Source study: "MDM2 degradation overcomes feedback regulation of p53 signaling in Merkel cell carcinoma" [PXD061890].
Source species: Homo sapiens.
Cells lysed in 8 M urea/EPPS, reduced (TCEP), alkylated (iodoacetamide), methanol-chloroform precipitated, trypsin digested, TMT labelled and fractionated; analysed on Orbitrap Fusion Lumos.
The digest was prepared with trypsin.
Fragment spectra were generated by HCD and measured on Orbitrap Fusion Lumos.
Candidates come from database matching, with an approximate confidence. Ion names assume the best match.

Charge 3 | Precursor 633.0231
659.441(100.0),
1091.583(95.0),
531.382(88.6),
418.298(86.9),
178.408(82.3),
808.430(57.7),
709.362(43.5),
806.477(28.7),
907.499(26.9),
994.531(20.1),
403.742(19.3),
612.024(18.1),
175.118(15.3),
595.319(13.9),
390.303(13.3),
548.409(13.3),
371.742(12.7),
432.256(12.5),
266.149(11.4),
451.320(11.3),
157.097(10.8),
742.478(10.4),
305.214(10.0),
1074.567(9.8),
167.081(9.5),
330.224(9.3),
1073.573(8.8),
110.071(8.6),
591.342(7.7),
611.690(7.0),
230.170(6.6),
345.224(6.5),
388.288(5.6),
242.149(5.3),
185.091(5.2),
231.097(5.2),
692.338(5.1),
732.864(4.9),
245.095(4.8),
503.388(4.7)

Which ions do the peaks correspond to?
175.118 = y1+ | 345.224 = y3+ | 432.256 = y4+ | 595.319 = y5+ | 709.362 = y6+ | 808.430 = y7+ | 907.499 = y8+ | 994.531 = y9+ | 1091.583 = y10+ | 418.298 = b1+ | 531.382 = b2+ | 659.441 = b3+ | 806.477 = b4+ | 692.338 = y6-NH3+ | 1073.573 = y10-H2O+ | 742.478 = b4-CH4SO+ | 390.303 = a1+ | 503.388 = a2+ | 611.690 = p-CH4SO+++ | 157.097 = internal PS-CO | 167.081 = internal PS-H2O | 185.091 = internal PS | 242.149 = internal LQ | 245.095 = internal M[Oxidation]P | 305.214 = whole tag | 1074.567 = y10-H2O+ isotope

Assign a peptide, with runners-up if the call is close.
1. [TMTpro]-LLQM[Oxidation]PSVVNYSGLR (prob. 0.99)